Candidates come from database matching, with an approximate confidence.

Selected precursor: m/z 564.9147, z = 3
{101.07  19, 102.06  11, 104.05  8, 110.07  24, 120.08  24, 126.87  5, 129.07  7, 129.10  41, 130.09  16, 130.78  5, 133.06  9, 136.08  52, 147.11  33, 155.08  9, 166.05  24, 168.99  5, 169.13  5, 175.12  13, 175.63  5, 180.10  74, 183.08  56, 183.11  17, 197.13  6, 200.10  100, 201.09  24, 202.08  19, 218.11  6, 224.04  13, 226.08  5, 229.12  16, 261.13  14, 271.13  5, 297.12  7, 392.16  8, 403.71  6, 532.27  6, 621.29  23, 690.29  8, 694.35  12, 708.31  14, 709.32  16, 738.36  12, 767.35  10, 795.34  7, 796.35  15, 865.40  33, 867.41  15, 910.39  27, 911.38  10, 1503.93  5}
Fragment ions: 147.11 = y1 | 796.35 = y13++ | 129.10 = y1-H2O | 130.09 = y1-NH3 | 102.06 = Imm-E | 120.08 = Imm-F | 136.08 = Imm-Y
Candidate: TDYPETDDLFYEGK
P(correct): 60%

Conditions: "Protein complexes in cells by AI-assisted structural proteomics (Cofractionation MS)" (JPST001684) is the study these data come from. The sample material stems from Bacillus subtilis subsp. subtilis str. 168. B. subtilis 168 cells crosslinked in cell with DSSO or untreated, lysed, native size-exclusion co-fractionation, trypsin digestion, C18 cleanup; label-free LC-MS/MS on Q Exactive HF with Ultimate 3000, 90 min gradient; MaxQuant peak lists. Digestion enzyme: trypsin.